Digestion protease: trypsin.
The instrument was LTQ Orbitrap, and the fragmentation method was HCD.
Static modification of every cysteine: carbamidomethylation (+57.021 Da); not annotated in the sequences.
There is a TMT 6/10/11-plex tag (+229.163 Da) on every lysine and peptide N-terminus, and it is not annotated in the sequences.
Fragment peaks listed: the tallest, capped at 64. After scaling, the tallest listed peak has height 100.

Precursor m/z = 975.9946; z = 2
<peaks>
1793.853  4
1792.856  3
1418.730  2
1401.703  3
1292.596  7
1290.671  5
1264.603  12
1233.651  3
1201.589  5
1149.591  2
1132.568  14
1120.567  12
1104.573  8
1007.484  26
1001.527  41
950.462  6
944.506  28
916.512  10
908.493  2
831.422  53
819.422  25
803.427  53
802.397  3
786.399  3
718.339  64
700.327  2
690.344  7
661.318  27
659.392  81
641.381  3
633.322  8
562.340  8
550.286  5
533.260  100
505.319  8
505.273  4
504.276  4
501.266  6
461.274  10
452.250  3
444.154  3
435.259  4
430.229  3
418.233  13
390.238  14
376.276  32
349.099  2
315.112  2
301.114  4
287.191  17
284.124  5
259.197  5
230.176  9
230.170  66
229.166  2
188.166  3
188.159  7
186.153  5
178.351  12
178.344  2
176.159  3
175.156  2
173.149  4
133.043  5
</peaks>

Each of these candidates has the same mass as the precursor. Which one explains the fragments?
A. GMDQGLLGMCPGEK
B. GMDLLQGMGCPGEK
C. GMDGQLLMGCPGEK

Choose A, GMDQGLLGMCPGEK. In terms of matched b and y ions, the counts are 21 for A, 13 for B and 17 for C.

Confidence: 0.99
Peak identities:
immonium C(cam) 133.043
cleaved tag 230.170
a1 259.197
internal PGE 284.124
b1 287.191
internal DQG 301.114
internal CPG 315.112
internal GMC 349.099
y1 376.276
a2 390.238
b2 418.233
internal CPGE 444.154
y2 505.319
b3 533.260
y3 562.340
a4 633.322
y4-H2O 641.381
y4 659.392
b4 661.318
a5 690.344
b5-H2O 700.327
b5 718.339
y5-NH3 802.397
a6 803.427
y5 819.422
b6 831.422
a7 916.512
b7 944.506
y6 950.462
b8 1001.527
y7 1007.484
a9 1104.573
y8 1120.567
b9 1132.568
y9 1233.651
a10 1264.603
y10 1290.671
b10 1292.596
y11-NH3 1401.703
y11 1418.730